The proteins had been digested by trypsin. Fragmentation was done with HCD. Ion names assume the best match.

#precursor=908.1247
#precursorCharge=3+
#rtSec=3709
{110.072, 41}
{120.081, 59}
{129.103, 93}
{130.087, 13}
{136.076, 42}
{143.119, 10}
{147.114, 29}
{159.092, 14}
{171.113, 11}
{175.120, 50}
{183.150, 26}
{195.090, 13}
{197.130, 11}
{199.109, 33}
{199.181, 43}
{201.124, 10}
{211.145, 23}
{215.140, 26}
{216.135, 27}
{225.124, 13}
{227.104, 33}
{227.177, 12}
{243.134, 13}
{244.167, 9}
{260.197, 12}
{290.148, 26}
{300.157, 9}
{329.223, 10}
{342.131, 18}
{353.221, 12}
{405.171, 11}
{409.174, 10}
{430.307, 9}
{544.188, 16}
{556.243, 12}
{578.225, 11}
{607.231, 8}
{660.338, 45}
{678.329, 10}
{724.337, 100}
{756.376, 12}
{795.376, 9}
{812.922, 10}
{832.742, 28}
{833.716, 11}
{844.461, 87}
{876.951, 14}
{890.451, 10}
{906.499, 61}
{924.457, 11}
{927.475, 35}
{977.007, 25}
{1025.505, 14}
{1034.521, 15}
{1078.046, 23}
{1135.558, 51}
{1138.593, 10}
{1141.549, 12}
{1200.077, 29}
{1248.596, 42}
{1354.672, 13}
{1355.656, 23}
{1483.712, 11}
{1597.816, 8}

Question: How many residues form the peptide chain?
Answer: 25 amino acid residues.

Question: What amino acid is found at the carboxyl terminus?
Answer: It is arginine (R).

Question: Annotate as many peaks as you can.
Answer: 175.120 = y1, 290.148 = y2, 405.171 = y3, 607.231 = y5, 1355.656 = y13, 678.329 = y13^2+, 756.376 = y14^2+, 812.922 = y15^2+, 876.951 = y16^2+, 927.475 = y17^2+, 977.007 = y18^2+, 1034.521 = y19^2+, 1078.046 = y20^2+, 1135.558 = y21^2+, 1200.077 = y22^2+, 1248.596 = y23^2+, 832.742 = y23^3+, 227.177 = b2, 1025.505 = y19-18^2+, 199.181 = a2, 300.157 = int ADL, 342.131 = int PED, 544.188 = int PEDSD

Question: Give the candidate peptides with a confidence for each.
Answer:
  LLPEDSDVTQLRPPAAADLISDDDR	0.99